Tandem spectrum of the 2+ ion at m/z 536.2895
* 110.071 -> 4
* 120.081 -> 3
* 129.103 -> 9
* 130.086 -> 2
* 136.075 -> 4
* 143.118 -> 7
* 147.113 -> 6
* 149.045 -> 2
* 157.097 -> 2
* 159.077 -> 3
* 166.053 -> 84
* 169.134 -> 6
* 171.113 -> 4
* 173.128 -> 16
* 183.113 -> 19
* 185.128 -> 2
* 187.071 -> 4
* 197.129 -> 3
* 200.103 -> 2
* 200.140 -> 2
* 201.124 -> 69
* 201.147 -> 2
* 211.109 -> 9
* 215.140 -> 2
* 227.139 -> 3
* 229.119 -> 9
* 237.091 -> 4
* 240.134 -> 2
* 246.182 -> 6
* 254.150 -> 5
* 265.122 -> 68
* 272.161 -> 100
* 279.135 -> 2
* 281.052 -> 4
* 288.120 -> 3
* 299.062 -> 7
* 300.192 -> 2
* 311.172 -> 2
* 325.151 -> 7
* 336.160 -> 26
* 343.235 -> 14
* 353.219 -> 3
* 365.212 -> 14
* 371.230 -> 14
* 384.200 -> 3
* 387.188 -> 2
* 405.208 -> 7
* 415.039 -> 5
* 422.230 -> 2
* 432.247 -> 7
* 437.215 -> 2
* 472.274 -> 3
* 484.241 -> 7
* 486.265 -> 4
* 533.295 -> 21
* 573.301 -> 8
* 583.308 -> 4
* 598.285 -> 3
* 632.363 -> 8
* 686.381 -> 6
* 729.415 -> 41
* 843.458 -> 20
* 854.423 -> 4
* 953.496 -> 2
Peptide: EVNPVTGEVK (99%)
Elemental formula: C46H78N12O17; Theoretical neutral mass: 1070.5608 Da; Backbone bonds with an ion: 7 of 9; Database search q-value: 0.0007; From protein: Adipocyte plasma membrane-associated protein (apmap, Q803F5); Residues: 173-182; Observed mass: 1070.564 Da; Peptide ends: one end was not made by the enzyme
Fragment ions: a2+ (201.12), y7+ (729.42), y5+ (533.30), y8+ (843.46), y7++ (365.21), y1-H2O+ (129.10), b2+ (229.12), b2-H2O+ (211.11), y6+ (632.36), y4+ (432.25), b3-H2O+ (325.15), int PVTGE (484.24), y2+ (246.18), y1+ (147.11), int PVTGEV (583.31), int TGE (288.12), y1-NH3+ (130.09), int VNP (311.17), y8++ (422.23), int VTGE (387.19)

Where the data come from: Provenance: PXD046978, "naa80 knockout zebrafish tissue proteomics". Organism(s): Danio rerio. Zebrafish carrying CRISPR knockout alleles of naa80, the actin N-terminal acetyltransferase, were used to test whether Naa80 acetylates actins in vivo. Skeletal muscle, heart and gut from wild-type, heterozygous and homozygous (two allele) adult fish were analysed by shotgun proteomics to read actin N-terminal acetylation status. The proteins had been digested by trypsin. Setup: Orbitrap Exploris 480, HCD.